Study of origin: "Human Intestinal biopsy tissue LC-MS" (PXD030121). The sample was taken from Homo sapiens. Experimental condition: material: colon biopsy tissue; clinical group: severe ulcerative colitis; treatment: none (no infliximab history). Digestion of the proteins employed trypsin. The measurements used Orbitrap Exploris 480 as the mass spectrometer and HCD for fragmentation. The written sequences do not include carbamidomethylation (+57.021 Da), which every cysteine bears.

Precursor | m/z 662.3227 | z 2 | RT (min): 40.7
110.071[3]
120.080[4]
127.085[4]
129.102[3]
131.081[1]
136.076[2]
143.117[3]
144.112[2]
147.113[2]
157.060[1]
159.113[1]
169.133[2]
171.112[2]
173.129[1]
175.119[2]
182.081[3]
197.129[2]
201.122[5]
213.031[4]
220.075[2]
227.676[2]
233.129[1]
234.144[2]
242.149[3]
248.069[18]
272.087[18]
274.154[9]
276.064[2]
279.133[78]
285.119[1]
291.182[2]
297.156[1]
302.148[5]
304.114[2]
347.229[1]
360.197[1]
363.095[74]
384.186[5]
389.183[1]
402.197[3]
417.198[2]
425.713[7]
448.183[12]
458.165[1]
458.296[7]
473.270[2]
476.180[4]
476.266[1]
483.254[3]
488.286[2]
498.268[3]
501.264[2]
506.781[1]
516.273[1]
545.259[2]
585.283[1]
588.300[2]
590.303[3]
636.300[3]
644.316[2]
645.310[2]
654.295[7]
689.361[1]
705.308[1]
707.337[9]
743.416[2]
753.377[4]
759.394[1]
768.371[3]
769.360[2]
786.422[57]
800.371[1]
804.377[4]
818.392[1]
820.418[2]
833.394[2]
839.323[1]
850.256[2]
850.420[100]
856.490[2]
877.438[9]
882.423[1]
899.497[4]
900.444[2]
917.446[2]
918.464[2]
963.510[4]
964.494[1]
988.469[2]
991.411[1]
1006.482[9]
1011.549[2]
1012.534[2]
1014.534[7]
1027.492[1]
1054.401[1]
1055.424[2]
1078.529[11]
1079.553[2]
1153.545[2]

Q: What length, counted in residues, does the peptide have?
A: Residues: 12.

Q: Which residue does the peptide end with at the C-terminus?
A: That is tyrosine (Y).

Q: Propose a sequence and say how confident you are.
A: VTNSVSSELQPY
Estimated confidence: secure, 99%

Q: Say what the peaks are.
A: [(279.133, "y2"), (384.186, "b4-H2O"), (201.122, "b2"), (804.377, "b8"), (402.197, "b4"), (182.081, "y1"), (483.254, "b5-H2O"), (501.264, "b5"), (900.444, "b9-NH3"), (917.446, "b9"), (136.076, "imm(Y)"), (588.300, "b6"), (473.270, "a5"), (1027.492, "b10-H2O"), (173.129, "a2"), (389.183, "y3-H2O"), (297.156, "b3-H2O")]

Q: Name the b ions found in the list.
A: b2, b4, b5, b6, b8 and b9.

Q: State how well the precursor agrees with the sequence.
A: m/z (calc) = 662.3250; error = -3.4 ppm.

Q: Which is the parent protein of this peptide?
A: Bactericidal permeability-increasing protein (BPI, P17213), residues 209 to 220.

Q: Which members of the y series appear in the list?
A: y1 and y2.